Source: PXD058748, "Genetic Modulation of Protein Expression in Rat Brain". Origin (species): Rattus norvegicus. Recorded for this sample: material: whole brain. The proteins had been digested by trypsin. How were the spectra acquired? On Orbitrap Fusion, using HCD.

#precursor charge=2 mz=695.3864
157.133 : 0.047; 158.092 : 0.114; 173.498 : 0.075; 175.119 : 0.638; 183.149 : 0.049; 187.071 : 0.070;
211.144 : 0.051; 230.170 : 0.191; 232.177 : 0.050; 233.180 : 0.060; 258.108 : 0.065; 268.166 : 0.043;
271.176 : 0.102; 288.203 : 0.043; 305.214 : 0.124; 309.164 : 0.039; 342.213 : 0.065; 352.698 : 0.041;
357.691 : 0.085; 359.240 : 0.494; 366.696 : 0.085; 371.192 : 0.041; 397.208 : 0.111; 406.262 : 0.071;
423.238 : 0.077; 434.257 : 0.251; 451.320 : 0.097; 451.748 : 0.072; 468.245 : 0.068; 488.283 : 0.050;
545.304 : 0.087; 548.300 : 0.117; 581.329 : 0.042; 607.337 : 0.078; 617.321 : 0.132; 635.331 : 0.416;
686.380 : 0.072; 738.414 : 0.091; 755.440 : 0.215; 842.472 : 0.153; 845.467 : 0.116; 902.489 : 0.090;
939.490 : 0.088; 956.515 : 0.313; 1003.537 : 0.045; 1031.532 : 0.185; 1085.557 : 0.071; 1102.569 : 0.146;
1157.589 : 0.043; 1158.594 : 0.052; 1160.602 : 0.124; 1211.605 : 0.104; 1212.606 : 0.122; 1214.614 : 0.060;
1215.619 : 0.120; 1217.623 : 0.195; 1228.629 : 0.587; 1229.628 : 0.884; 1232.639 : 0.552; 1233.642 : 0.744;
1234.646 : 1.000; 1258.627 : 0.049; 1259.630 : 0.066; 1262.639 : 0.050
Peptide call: [TMTpro]-TNDPVEAALR
Confidence: 0.55
Competing matches: [TMTpro]-TNDPVAEALR (0.40)
Precursor neutral mass: 1388.758 Da
Interpreted peaks under the best match: y1-NH3 (158.09) | y1 (175.12) | y2-NH3 (271.18) | y2 (288.20) | intact tag (305.21) | y3-NH3 (342.21) | y3 (359.24) | internal-VEAA (371.19) | internal-PVEA (397.21) | b1 (406.26) | internal-PVEAA (468.25) | internal-PVEAAL (581.33) | a3 (607.34) | b3-H2O (617.32) | b3 (635.33) | precursor-H2O 2+ (686.38) | y7-NH3 (738.41) | y7 (755.44) | a7 (1003.54) | b7 (1031.53) | b8 (1102.57)